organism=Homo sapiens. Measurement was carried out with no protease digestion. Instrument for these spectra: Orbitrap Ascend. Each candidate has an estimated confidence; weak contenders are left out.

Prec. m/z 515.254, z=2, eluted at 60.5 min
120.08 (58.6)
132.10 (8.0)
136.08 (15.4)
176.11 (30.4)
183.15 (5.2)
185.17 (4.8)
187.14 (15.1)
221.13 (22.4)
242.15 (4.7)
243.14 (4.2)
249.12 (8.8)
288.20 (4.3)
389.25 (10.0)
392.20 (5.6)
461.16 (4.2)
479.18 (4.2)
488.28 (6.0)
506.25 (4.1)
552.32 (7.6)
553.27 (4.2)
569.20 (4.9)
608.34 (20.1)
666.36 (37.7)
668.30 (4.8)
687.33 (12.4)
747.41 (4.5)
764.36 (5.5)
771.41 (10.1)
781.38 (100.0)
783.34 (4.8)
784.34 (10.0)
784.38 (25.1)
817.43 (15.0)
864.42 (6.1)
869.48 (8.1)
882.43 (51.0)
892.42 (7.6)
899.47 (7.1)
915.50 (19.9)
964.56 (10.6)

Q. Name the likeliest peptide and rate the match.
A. FTDNYTRL (confidence 0.99)

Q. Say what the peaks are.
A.
120.08  imm F
132.10  y1
136.08  imm Y
221.13  a2
249.12  b2
288.20  y2
389.25  y3
506.25  precursor-H2O++
552.32  y4
666.36  y5
764.36  y6-NH3
781.38  y6
864.42  y7-H2O
882.43  y7